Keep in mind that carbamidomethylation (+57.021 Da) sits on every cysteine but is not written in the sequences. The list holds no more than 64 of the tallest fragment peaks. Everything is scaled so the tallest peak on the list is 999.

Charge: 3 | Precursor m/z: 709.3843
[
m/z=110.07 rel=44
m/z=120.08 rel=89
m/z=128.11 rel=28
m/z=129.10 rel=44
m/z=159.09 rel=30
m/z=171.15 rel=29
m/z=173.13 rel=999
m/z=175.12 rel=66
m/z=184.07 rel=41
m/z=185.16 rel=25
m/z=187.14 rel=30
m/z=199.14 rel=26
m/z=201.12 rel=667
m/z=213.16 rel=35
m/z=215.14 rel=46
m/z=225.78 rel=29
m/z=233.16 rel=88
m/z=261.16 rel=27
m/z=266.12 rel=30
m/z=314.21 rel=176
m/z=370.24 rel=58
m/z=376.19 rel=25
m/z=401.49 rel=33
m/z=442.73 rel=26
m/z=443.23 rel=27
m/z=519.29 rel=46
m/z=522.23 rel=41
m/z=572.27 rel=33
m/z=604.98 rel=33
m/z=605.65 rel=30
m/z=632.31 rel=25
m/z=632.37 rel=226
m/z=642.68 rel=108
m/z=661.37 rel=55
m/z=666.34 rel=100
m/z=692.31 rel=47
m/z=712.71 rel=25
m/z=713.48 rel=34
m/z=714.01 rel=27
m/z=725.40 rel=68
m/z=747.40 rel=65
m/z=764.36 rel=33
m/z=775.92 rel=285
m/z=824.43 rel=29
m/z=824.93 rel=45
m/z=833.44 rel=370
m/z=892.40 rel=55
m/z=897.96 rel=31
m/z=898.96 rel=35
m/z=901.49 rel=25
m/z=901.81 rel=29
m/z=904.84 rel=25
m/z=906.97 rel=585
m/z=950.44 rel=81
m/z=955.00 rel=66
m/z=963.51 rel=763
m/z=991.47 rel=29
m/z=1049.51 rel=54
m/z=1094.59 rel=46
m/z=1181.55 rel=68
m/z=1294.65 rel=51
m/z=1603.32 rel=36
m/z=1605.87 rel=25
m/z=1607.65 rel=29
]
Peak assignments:
  175.12 y1
  519.29 y5
  632.37 y6
  747.40 y7
  442.73 y8^2
  1094.59 y10
  661.37 y12^2
  725.40 y13^2
  775.92 y14^2
  833.44 y15^2
  906.97 y16^2
  604.98 y16^3
  963.51 y17^2
  642.68 y17^3
  201.12 b2
  314.21 b3
  824.93 y15-17^2
  897.96 y16-18^2
  955.00 y17-17^2
  824.43 b15-17^2
  173.13 a2
  185.16 int. VL-28
  213.16 int. VL
  233.16 int. LF-28
  261.16 int. LF
  376.19 int. LFD
  110.07 imm. H
  120.08 imm. F
  443.23 y8^2 iso1
Plausible peptides:
1) TVLFDTQARPIHDLGLSSR - 0.99
Source protein: Eukaryotic translation initiation factor 2A (A0A0F7SQ93); Position in protein: 306-324; Neutral mass: 2125.131 Da; Order not shown by the fragments: T1-V2, A8-R9, P10-I11, G15-S18

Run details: The sample is from Phaffia rhodozyma. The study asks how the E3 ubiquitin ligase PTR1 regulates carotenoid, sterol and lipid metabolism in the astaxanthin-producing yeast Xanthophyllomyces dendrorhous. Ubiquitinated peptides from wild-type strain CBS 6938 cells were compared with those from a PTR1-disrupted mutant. The sample: strain: CBS 6938; material: cells; time: 12 h culture; extract: K-ε-GG ubiquitin remnant peptide enrichment. The protease used was trypsin. Acquisition: HCD on Q Exactive HF-X.